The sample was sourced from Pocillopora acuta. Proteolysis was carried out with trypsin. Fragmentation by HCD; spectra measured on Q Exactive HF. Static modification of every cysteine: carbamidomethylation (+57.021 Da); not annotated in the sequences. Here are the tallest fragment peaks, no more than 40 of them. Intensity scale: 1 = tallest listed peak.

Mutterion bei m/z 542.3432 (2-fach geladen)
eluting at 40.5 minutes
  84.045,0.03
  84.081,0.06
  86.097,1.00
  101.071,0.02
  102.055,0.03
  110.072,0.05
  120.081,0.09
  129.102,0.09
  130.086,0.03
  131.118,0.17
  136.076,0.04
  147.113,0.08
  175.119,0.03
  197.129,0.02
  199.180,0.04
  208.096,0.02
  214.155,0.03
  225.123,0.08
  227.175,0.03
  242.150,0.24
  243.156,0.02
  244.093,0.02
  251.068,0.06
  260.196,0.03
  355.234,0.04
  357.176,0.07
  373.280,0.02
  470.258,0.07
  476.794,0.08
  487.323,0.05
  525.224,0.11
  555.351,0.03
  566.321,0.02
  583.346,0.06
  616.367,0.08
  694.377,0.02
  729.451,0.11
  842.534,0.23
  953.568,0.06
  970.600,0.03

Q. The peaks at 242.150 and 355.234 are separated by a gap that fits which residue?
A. It works out to 113.084, which fits leucine or isoleucine (L/I) (residue mass 113.084).

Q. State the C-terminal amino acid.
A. Lysine (K).

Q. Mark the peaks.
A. [(147.11, "y1"), (260.20, "y2"), (373.28, "y3"), (487.32, "y4"), (616.37, "y5"), (729.45, "y6"), (842.53, "y7"), (970.60, "y8"), (242.15, "b2"), (355.23, "b3"), (129.10, "y1-H2O"), (130.09, "y1-NH3"), (953.57, "y8-NH3"), (476.79, "y8-H2O^2"), (225.12, "b2-NH3"), (694.38, "b6-NH3"), (214.16, "a2"), (199.18, "internal LI-CO"), (227.18, "internal LI"), (244.09, "internal EN"), (357.18, "internal IEN"), (470.26, "internal LIEN"), (84.05, "imm(E-H2O)"), (84.08, "imm(K-NH3)"), (86.10, "imm(L/I)"), (101.07, "imm(Q)"), (102.06, "imm(E)")]

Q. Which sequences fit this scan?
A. IQLIENLLK
Match probability: 99%